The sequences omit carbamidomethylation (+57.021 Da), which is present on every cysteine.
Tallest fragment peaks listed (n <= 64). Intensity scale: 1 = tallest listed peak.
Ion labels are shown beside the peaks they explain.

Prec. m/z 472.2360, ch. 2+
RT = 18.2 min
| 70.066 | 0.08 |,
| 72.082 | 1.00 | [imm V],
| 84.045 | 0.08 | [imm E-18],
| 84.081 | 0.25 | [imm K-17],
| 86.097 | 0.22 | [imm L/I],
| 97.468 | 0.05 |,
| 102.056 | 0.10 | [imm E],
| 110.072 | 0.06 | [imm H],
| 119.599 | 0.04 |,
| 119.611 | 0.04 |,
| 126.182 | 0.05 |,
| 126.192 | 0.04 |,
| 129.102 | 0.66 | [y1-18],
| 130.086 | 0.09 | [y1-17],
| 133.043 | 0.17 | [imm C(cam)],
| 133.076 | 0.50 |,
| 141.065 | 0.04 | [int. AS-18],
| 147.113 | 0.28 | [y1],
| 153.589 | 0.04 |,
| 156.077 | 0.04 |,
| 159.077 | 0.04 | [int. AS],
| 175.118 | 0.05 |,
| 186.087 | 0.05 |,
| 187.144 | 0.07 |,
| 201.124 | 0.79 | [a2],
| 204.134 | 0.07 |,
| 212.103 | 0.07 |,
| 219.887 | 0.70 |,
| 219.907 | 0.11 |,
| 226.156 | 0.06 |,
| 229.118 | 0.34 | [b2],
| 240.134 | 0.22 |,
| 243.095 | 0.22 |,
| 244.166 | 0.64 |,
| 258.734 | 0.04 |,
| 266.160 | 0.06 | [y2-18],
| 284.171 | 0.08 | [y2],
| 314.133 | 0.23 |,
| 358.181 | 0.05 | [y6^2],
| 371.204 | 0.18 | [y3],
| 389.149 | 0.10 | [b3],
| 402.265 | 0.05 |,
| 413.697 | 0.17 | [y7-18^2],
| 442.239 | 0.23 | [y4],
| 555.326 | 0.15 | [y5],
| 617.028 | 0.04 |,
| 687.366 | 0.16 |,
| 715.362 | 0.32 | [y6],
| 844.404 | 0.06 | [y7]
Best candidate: VECLASHK (prob. 99%)
Mods: only the fixed ones; Chemical formula: C39H66N12O13S; Monoisotopic mass: 942.4593 Da; Intensity explained: 60%; Cleavages seen: 7 of 7; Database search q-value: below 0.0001; Protein: Ubiquitin carboxyl-terminal hydrolase (Usp5, Q9VZU7); Protein positions: 469-476; Organism: Drosophila melanogaster; Neutral mass: 942.457 Da

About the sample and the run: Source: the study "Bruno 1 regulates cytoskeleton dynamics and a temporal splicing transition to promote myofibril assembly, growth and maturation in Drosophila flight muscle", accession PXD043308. Species of origin: Drosophila melanogaster. Sample details: material: flight muscle. Proteolysis was carried out with trypsin. Tandem mass spectra were obtained on Q Exactive HF by means of HCD fragmentation.